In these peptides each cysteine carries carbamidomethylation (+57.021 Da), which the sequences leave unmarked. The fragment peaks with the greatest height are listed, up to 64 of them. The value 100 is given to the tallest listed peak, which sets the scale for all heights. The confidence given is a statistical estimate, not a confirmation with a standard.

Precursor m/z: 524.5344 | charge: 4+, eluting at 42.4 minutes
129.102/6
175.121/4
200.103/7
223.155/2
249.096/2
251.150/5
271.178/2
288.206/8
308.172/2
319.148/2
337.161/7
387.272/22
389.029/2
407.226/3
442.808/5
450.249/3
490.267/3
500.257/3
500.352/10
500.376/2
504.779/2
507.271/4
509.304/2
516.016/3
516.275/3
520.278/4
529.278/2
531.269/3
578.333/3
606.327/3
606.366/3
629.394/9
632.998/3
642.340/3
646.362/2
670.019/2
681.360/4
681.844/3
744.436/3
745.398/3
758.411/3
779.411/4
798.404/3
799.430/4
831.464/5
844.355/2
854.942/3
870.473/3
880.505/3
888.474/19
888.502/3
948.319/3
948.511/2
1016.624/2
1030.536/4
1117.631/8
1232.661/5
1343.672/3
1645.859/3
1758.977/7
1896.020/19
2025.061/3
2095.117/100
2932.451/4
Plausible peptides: {"AQHLGVKEDTKGSDELVLR": "secure"}
Mods: none
Molecular formula: C89H151N27O31
Theoretical neutral mass: 2094.1069 Da
Precursor mass error: +0.7 ppm
Matched intensity: 75%
Bonds covered: 16 of 18
Order not fixed by the main ion series: A1-Q2, T10-K11
Fragment ions: y1 at 175.12 | b2 at 200.10 | internal-HL-CO at 223.16 | internal-HL at 251.15 | y2-NH3 at 271.18 | y2 at 288.21 | internal-HLG at 308.17 | b3-H2O at 319.15 | b3 at 337.16 | y3 at 387.27 | y7-H2O 2+ at 407.23 | b4 at 450.25 | y4 at 500.35 | b5 at 507.27 | precursor-NH3 4+ at 520.28 | b10-H2O 2+ at 531.27 | b6 at 606.33 | y5 at 629.39 | y12 2+ at 681.36 | y6 at 744.44 | y13 2+ at 745.40 | y7 at 831.46 | b16 2+ at 854.94 | y8-H2O at 870.47 | y8 at 888.47 | y17 2+ at 948.51 | y10 at 1117.63 | y11 at 1232.66 | y12-H2O at 1343.67 | y15 at 1645.86 | y16 at 1758.98 | y17 at 1896.02 | precursor at 2095.12

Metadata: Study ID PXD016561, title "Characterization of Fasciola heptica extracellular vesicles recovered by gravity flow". Material from Fasciola hepatica was analysed. Recorded for this sample: material: extracellular vesicles from excretory-secretory products; time: adult stage, 5 h culture; extract: gravity flow dialysis isolation. Protein cleavage by trypsin.